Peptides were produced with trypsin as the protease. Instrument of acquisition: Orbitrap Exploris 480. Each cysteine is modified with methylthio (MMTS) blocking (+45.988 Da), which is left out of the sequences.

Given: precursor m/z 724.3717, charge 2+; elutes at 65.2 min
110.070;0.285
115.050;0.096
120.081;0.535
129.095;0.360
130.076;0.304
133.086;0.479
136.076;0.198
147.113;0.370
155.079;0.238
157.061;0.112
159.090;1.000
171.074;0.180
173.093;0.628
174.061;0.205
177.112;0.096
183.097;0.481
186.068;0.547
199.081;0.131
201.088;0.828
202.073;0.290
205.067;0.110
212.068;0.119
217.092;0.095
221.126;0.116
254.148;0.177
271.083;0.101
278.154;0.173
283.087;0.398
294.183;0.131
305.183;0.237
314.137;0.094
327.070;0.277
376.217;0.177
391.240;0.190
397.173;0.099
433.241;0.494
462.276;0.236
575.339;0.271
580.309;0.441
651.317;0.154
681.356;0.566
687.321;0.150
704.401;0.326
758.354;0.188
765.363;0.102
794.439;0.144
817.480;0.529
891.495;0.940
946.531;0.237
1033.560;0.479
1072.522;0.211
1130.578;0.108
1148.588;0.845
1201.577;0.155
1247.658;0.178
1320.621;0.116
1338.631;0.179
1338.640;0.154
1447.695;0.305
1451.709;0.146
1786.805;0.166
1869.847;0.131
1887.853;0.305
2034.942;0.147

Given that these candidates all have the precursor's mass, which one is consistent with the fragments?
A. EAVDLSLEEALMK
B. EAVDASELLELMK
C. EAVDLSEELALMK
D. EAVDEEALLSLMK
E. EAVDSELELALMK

EAVDSELELALMK, candidate E. Matched b and y ions per candidate: 8 for A, 7 for B, 9 for C, 7 for D and 11 for E.

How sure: 0.99
Matched peaks: 147.113 y1 | 173.093 a2 | 201.088 b2 | 278.154 y2 | 391.240 y3 | 397.173 b4-H2O | 462.276 y4 | 704.401 y6 | 817.480 y7 | 946.531 y8 | 1033.560 y9 | 1130.578 y10-H2O | 1148.588 y10 | 1247.658 y11